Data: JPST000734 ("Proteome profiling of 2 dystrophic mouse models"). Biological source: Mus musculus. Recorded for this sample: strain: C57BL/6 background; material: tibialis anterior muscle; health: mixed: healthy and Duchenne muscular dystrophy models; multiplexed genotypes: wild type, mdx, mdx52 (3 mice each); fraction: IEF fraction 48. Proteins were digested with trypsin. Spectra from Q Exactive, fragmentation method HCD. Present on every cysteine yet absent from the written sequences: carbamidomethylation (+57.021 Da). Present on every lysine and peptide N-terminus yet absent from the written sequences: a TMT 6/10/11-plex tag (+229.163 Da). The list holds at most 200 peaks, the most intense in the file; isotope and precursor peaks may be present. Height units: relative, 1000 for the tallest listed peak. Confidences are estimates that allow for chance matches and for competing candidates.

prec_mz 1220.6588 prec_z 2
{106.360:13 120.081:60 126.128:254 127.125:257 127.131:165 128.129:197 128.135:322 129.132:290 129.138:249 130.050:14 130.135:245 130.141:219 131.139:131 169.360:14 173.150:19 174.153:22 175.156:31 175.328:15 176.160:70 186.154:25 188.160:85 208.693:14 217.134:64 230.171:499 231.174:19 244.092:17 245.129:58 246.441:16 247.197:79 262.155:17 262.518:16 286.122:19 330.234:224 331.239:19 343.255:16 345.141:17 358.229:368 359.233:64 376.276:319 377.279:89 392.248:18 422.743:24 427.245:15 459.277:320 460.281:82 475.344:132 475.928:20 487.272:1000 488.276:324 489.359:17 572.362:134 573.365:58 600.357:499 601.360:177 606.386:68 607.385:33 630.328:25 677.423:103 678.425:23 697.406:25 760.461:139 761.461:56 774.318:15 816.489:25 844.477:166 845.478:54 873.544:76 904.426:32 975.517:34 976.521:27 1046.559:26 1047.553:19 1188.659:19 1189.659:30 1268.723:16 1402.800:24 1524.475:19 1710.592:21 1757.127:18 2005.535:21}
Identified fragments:
  376.276 y1 +K
  475.344 y2 +V
  606.386 y3 +M
  677.423 y4 +A
  358.229 b1 +Q
  487.272 b2 +E
  600.357 b3 +L
  697.406 b4 +P
  844.477 b5 +F
  975.517 b6 +M
  1046.559 b7 +A
  760.461 y5-CH4SO
  873.544 y6-CH4SO
  330.234 a1
  459.277 a2
  572.362 a3
  816.489 a5
  1188.659 precursor-CH4SO 2+
  217.134 PF-CO internal
  244.092 EN internal
  245.129 PF internal
  345.141 TEN internal
  120.081 imm(F)
  230.171 tag ion
  126.128 tag reporter
  127.125 tag reporter
  127.131 tag reporter
  128.129 tag reporter
  128.135 tag reporter
  129.132 tag reporter
  129.138 tag reporter
  130.135 tag reporter
  130.141 tag reporter
  131.139 tag reporter
  231.174 tag ion isotope
  331.239 a1 isotope
  359.233 b1 isotope
  377.279 y1 isotope
  460.281 a2 isotope
  488.276 b2 isotope
  573.365 a3 isotope
  601.360 b3 isotope
  607.385 y3 isotope
  678.425 y4 isotope
  761.461 y5-CH4SO isotope
  845.478 b5 isotope
  976.521 b6 isotope
  1047.553 b7 isotope
Match: QELPFMATENIIM(ox)AMVK
Confidence: near certain
Molecular formula: C103[13C]8H184N22[15N]2O30S3
Explained intensity: 91%
Cleavages seen: 11 of 16
Measured neutral mass: 2439.303 Da
Stretches of unproven order: T8-M13